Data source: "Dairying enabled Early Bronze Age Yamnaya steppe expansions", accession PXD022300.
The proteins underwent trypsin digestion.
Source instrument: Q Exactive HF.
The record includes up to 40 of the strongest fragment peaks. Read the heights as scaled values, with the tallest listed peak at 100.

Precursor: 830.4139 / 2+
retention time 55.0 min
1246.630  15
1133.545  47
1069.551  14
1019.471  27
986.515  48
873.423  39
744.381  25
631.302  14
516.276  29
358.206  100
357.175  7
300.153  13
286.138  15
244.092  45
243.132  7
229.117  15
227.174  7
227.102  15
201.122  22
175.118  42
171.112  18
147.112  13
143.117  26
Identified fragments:
147.112	y1 +K
358.206	y3 +PN
516.276	y5 +GT
631.302	y6 +D
744.381	y7 +L
873.423	y8 +E
986.515	y9 +I
1133.545	y10 +M(ox)
1246.630	y11 +L
171.112	b2 +GL
286.138	b3 +D
1069.551	y10-CH4SO
143.117	a2
201.122	LD-CO internal
229.117	LD internal
243.132	IE internal
244.092	DQ internal
357.175	LDQ internal
Best match: GLDQLM(ox)IELDGTPNK
Match probability: 99%
Next best: -
Elemental formula: C70H118N18O26S; Intensity explained: 83%; Cleavages seen: 11 of 14; Measured neutral mass: 1658.813 Da; Residues whose order the peaks leave open: G1-L2, G11-T12, P13-N14